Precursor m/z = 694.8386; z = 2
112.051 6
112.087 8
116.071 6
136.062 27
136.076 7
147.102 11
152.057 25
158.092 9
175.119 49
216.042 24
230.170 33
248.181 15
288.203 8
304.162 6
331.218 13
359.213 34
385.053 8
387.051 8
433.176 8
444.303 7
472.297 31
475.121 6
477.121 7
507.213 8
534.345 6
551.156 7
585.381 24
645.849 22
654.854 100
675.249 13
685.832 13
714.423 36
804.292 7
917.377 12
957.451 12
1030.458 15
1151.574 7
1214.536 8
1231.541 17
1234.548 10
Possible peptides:
  [TMT6plex]-ELIEY[Phospho]QER - very high
Mods: a TMT 6/10/11-plex tag on the N-terminus and phosphorylation on Y5 | Chemical formula: C55[13C]4H95N13[15N]O22P | Backbone bonds with an ion: 7 of 7 | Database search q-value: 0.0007 | Protein: DENN domain-containing protein 2A (DENND2A, Q9ULE3) | Position in protein: 555-562 | Taxon: Homo sapiens | Precursor neutral mass: 1387.663 Da
Fragment annotation: y1 175.12 | y2 304.16 | y4 675.25 | y5 804.29 | y6 917.38 | y7 1030.46 | b1 359.21 | b2 472.30 | b3 585.38 | b4 714.42 | b5 957.45 | y1-NH3 158.09 | a1 331.22 | a2 444.30 | precursor-H3PO4^2 645.85 | precursor-H2O^2 685.83 | imm. R-NH3 112.09 | imm. Y 136.08 | imm. Y(ph) 216.04 | tag ion 230.17

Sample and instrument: The sample was prepared from Homo sapiens. Sample details: strain: patient-derived xenograft line GBM22; material: glioblastoma xenograft tumour tissue; health: glioblastoma; method: TMT6plex labelling. The digest was prepared with trypsin. Fragmentation used: HCD.